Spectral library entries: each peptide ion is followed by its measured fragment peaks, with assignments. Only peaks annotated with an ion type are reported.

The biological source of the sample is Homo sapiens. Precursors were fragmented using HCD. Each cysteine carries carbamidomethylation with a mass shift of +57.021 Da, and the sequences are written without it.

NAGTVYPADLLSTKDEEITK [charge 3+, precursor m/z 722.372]
102.055, 12 <immonium E>;
129.103, 48 <y1-H2O>;
130.087, 18 <y1-NH3>;
136.076, 43 <immonium Y>;
141.066, 33 <internal-GT-H2O>;
147.113, 38 <y1>;
158.093, 87 <a2>;
159.076, 12 <internal-GT>;
169.061, 12 <b2-NH3>;
169.097, 8 <internal-PA>;
173.129, 17 <internal-TV-CO>;
186.088, 85 <b2>;
201.123, 20 <internal-TV>;
226.083, 9 <b3-NH3>;
230.149, 9 <y2-H2O>;
240.135, 38 <internal-GTV-H2O>;
243.108, 13 <b3>;
248.161, 33 <y2>;
258.144, 16 <internal-GTV>;
284.124, 36 <internal-PAD>;
326.144, 22 <b4-H2O>;
344.155, 15 <b4>;
397.211, 24 <internal-PADL>;
425.216, 11 <b5-H2O>;
447.188, 8 <internal-YPAD>;
490.281, 13 <y4>;
510.293, 12 <internal-PADLL>;
619.328, 10 <y5>;
734.355, 12 <y6>;
780.411, 100 <y14 2+>;
861.943, 45 <y15 2+>;
963.497, 18 <y8>;
1050.531, 53 <y9>;
1163.617, 27 <y10>;
1276.704, 13 <y11>;
1462.760, 12 <y13>;
1559.823, 39 <y14>
Estimated confidence: very strong

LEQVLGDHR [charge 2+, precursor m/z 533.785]
110.072, 4 <immonium H>;
175.119, 26 <y1>;
200.139, 10 <internal-QV-CO>;
215.139, 39 <a2>;
228.134, 11 <internal-QV>;
243.133, 30 <b2>;
258.108, 6 <internal-EQ>;
312.177, 100 <y2>;
371.192, 41 <b3>;
403.717, 15 <y7-H2O 2+>;
404.209, 33 <y7-NH3 2+>;
412.721, 5 <y7 2+>;
427.206, 3 <y3>;
442.266, 4 <a4>;
468.233, 4 <y8-H2O 2+>;
470.260, 15 <b4>;
484.225, 39 <y4>;
597.309, 51 <y5>;
696.380, 43 <y6>;
807.408, 12 <y7-NH3>;
824.437, 42 <y7>;
953.470, 4 <y8>
Estimated confidence: very strong

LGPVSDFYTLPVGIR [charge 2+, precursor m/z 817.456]
120.081, 10 <immonium F>;
127.087, 10 <internal-GP-CO>;
136.076, 9 <immonium Y>;
143.119, 2 <a2>;
155.082, 19 <internal-GP>;
158.093, 3 <y1-NH3>;
169.134, 96 <internal-PV-CO>;
175.120, 17 <y1>;
187.109, 3 <internal-VS>;
197.129, 23 <internal-PV>;
254.151, 15 <internal-GPV>;
266.152, 3 <internal-PVS-H2O>;
268.167, 18 <b3>;
284.162, 11 <internal-PVS>;
328.200, 3 <y3-NH3>;
339.242, 29 <a4>;
341.186, 3 <internal-GPVS>;
345.228, 13 <y3>;
367.237, 8 <b4>;
399.189, 19 <internal-PVSD>;
436.259, 2 <b5-H2O>;
524.326, 15 <y5-NH3>;
541.349, 100 <y5>;
546.260, 3 <internal-PVSDF>;
654.431, 26 <y6>;
755.480, 77 <y7>;
900.528, 3 <y8-H2O>;
918.546, 72 <y8>;
1065.614, 65 <y9>;
1180.642, 42 <y10>;
1267.674, 89 <y11>
Estimated confidence: very strong

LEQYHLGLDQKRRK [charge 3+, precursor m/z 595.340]
110.072, 54 <immonium H>;
129.103, 38 <y1-H2O>;
130.087, 26 <y1-NH3>;
136.076, 69 <immonium Y>;
147.113, 16 <y1>;
215.140, 100 <a2>;
243.135, 31 <b2>;
358.241, 29 <y5 2+>;
371.196, 10 <b3>;
500.810, 32 <y8 2+>;
557.351, 34 <y9 2+>;
625.881, 52 <y10 2+>;
698.887, 31 <y11-NH3 2+>;
707.405, 65 <y11 2+>;
715.468, 19 <y5>;
762.438, 8 <y12-H2O 2+>;
762.924, 40 <y12-NH3 2+>;
771.439, 36 <y12 2+>;
771.939, 38 <y12 2+ isotope>;
827.450, 24 <y13-NH3 2+>;
835.963, 9 <y13 2+>
Estimated confidence: very strong

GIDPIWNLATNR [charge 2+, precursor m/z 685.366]
143.118, 27 <a2>;
159.092, 6 <immonium W>;
171.113, 7 <b2>;
175.119, 13 <y1>;
183.150, 31 <internal-PI-CO>;
201.125, 3 <internal-ID-CO>;
211.144, 13 <internal-PI>;
229.119, 3 <internal-ID>;
286.139, 6 <b3>;
326.173, 5 <internal-IDP>;
383.194, 4 <b4>;
390.212, 13 <y3>;
461.248, 28 <y4>;
511.268, 5 <internal-PIWN>;
542.800, 27 <y9 2+>;
574.333, 19 <y5>;
624.349, 4 <internal-PIWNL>;
682.351, 4 <b6>;
688.375, 48 <y6>;
874.454, 100 <y7>;
987.539, 15 <y8>;
1084.588, 44 <y9>;
1199.613, 5 <y10>
Estimated confidence: very strong

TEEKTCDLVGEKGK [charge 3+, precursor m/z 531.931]
102.055, 8 <immonium E>;
129.102, 75 <y1-H2O>;
147.112, 9 <y1>;
203.102, 52 <a2>;
204.134, 15 <y2>;
231.097, 30 <b2>;
309.183, 10 <y6 2+>;
332.228, 20 <y3>;
432.671, 16 <b7 2+>;
518.292, 100 <y5>;
617.359, 50 <y6>;
617.823, 9 <y11 2+>;
673.339, 18 <y12-H2O 2+>;
682.346, 23 <y12 2+>;
730.441, 9 <y7>;
737.862, 8 <y13-H2O 2+>;
746.865, 8 <y13 2+>;
846.322, 8 <b7-H2O>;
864.332, 38 <b7>;
959.416, 7 <b8-H2O>;
977.422, 18 <b8>;
1106.547, 11 <y10>
Estimated confidence: very strong